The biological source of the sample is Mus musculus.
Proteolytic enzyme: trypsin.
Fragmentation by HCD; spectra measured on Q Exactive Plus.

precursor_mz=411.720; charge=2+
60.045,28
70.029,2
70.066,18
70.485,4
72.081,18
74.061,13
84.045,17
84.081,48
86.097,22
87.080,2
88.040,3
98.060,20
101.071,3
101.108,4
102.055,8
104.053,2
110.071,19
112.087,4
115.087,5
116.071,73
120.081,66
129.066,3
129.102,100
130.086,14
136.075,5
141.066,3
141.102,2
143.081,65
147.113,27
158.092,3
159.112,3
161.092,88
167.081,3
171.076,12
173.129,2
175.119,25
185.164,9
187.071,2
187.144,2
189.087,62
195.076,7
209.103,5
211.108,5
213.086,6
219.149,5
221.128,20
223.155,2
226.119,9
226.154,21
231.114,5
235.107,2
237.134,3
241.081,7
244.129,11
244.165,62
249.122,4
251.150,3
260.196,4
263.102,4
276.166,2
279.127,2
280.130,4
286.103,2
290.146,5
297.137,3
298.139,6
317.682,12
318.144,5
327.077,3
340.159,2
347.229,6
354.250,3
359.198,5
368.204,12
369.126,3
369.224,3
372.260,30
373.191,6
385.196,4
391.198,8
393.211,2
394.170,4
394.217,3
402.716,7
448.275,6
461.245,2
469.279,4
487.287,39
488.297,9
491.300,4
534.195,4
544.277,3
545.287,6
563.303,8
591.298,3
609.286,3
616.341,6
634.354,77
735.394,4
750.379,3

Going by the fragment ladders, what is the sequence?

For the precursor at m/z 411.720 in charge state 2+, the neutral mass is 821.425 Da.

y ions in order from the C-terminus, measured from water plus a proton (19.018):
y1 147.113: +128.095 = K
y2 244.165: +97.052 = P
y3 372.260: +128.095 = K
y4 487.287: +115.027 = D
y5 634.354: +147.067 = F
Step from the last y ion to MH+: 188.08 = possibly G + M, or S + T (order not shown)

These singly charged ions give only part of the sequence: <gap 188.08>FDKPK.

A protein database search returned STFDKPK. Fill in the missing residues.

ST accounts for the 188.08 gap (calc. 188.080).
Calculated mass 821.428 Da; observed 821.425 Da.

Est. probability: 0.99
Annotation: a1 60.045, imm. P 70.066, imm. T 74.061, imm. K-NH3 84.081, imm. D 88.040, imm. K 101.108, imm. F 120.081, y1-H2O 129.102, y1-NH3 130.086, y1 147.113, a2 161.092, b2-H2O 171.076, b2 189.087, int. TF-CO 221.128, y2-H2O 226.154, int. TF-H2O 231.114, int. FD-CO 235.107, int. DK 244.129, y2 244.165, int. TF 249.122, int. FD 263.102, y5++ 317.682, b3-H2O 318.144, y3-H2O 354.250, y6-H2O++ 359.198, y6++ 368.204, y3 372.260, int. FDK 391.198, precursor-H2O++ 402.716, y4-H2O 469.279, y4 487.287, y5-H2O 616.341, y5 634.354